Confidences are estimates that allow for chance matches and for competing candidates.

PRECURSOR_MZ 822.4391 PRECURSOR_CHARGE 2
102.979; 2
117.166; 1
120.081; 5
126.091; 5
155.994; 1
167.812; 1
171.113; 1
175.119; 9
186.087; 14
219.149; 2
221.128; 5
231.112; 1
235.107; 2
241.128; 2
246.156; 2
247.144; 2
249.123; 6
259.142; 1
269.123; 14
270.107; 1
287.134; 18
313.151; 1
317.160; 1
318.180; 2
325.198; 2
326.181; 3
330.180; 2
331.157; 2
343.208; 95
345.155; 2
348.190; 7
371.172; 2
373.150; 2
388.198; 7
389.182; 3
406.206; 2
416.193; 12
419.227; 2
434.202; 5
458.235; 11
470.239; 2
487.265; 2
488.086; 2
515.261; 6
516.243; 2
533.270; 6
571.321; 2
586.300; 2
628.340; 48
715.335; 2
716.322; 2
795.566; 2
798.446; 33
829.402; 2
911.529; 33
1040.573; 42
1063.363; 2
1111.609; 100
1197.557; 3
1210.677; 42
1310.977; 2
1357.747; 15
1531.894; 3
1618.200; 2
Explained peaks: immonium F = 120.081; immonium K(ac)-17 = 126.091; int(VA) = 171.113; y1 = 175.119; b2 = 186.087; int(FV-28) = 219.149; int(TF-28) = 221.128; int(TF-18) = 231.112; y2 = 246.156; int(FV) = 247.144; int(TF) = 249.123; a3 = 259.142; b3-18 = 269.123; b3-17 = 270.107; b3 = 287.134; int(FVA) = 318.180; y3-18 = 325.198; y3-17 = 326.181; int(TFV-18) = 330.180; y3 = 343.208; int(TFV) = 348.190; a4 = 406.206; b4-18 = 416.193; int(TFVA) = 419.227; b4 = 434.202; y4 = 458.235; b5-18 = 515.261; b5-17 = 516.243; b5 = 533.270; y5 = 571.321; b6-18 = 586.300; y6 = 628.340; b7-18 = 715.335; b7-17 = 716.322; y7 = 798.446; b8-17 = 829.402; y8 = 911.529; y9 = 1040.573; y10 = 1111.609; y11 = 1210.677; y12 = 1357.747
Peptide candidates: {"ANTFVAELK[+42.0106]GLDPAR": "99%"}
Modified residues: acetylation on K9; Molecular formula: C73H118N20O23; Calculated mass: 1642.8679 Da; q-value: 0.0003; Organism: Mus musculus; Precursor neutral mass: 1642.864 Da

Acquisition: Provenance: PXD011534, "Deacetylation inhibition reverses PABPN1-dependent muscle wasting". The sample derives from Mus musculus. The study asks how reduced PABPN1 levels cause muscle wasting by comparing proteome and acetylome of mouse muscles expressing shRNA against PABPN1 with control muscles. Acetylated peptides were enriched with anti-acetyl-lysine beads and analysed alongside total proteomes. Experimental condition: genotype: PABPN1 knockdown (shRNA); extract: acetyl-lysine peptide enrichment. Cleaved with trypsin. Note that the instrument was Q Exactive.